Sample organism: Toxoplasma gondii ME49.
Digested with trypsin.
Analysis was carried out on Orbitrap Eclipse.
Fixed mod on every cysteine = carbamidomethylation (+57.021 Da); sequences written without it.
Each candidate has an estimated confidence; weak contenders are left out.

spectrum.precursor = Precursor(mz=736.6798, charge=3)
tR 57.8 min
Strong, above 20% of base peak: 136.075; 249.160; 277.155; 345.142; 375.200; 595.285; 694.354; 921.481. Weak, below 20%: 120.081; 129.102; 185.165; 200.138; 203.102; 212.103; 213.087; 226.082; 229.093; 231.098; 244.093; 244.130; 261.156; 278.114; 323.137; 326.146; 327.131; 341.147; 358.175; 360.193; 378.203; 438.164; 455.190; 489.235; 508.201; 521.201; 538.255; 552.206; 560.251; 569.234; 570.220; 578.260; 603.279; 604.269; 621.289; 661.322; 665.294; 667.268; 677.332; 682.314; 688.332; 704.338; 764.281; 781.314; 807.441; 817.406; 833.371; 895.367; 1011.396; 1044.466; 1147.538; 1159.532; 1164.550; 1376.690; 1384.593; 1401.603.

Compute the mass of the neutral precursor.
Multiplying (m/z − 1.00728) by 3 gives a neutral mass of 2207.018 Da.

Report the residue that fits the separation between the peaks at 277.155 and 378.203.
Gap of 101.048 observed, consistent with residue mass 101.048 for threonine (T).

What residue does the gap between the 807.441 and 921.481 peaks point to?
The residue mass of asparagine (N) is 114.043, which matches the gap of 114.040.

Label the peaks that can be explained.
129.10 (y1-18); 136.08 (imm(Y)); 203.10 (int TE-28); 212.10 (int NP); 213.09 (int PD); 226.08 (int EN-18); 229.09 (int NN); 231.10 (int TE); 244.09 (int EN); 244.13 (y2-17); 249.16 (a2); 261.16 (y2); 277.16 (b2); 278.11 (int YN); 323.14 (int ENP-18); 326.15 (int PNN); 327.13 (int NPD); 341.15 (int ENP); 345.14 (int TEN); 358.18 (y3-17); 360.19 (b3-18); 375.20 (y3); 378.20 (b3); 455.19 (int PNNE); 489.24 (b4-18); 569.23 (int PNNEN); 578.26 (y5-17); 595.29 (y5); 603.28 (b5-18); 604.27 (b5-17); 621.29 (b5); 667.27 (int PDPNNE); 677.33 (y6-17); 682.31 (int PNNENI); 688.33 (y12^2); 694.35 (y6); 807.44 (y7); 833.37 (b7); 921.48 (y8); 1044.47 (b9); 1147.54 (y10-17); 1401.60 (b12)

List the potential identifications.
1. YLTENPDPNNENIVGYNNK | 99%

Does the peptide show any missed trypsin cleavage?
None present.

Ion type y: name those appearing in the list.
y2, y3, y5, y6, y7, y8 and y12.